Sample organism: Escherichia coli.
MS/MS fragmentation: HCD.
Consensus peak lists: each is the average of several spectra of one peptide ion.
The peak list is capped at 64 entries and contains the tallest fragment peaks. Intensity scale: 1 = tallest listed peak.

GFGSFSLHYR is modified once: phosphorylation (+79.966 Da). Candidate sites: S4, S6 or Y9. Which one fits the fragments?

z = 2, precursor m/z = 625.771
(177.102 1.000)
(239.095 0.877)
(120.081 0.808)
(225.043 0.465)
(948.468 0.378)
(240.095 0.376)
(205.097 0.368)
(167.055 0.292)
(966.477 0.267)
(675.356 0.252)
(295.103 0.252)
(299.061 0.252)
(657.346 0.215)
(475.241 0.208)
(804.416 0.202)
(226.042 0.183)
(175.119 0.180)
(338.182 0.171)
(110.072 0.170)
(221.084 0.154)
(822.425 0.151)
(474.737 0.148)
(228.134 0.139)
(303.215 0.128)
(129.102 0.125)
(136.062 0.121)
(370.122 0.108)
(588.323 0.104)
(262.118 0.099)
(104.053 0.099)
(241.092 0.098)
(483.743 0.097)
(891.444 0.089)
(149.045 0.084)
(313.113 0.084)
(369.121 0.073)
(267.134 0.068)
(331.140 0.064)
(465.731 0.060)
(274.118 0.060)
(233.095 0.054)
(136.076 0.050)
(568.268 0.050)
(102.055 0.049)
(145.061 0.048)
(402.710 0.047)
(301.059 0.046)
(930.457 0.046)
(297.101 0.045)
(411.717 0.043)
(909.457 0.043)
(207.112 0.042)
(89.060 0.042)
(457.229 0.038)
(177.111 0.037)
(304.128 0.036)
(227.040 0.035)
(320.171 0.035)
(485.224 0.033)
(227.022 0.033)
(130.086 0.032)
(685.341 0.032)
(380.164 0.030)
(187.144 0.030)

Localization to S4 is in line with y6++ at 411.717, y5+ at 675.356 and y6+ at 822.425; localization to S6 is not. S4, not Y9, is consistent with y2+ at 338.182, y3+ at 475.241 and y5+ at 675.356. The modification sits at S4, so the peptide is GFGS[Phospho]FSLHYR.

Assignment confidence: fairly confident, 95%
Ions assigned: 175.119 is y1+ | 338.182 is y2+ | 475.241 is y3+ | 588.323 is y4+ | 675.356 is y5+ | 822.425 is y6+ | 411.717 is y6++ | 205.097 is b2+ | 262.118 is b3+ | 320.171 is y2-H2O+ | 457.229 is y3-H2O+ | 657.346 is y5-H2O+ | 804.416 is y6-H2O+ | 402.710 is y6-H2O++ | 891.444 is y7-H3PO4+ | 948.468 is y8-H3PO4+ | 474.737 is y8-H3PO4++ | 331.140 is b4-H3PO4+ | 177.102 is a2+ | 110.072 is immonium H | 120.081 is immonium F | 136.076 is immonium Y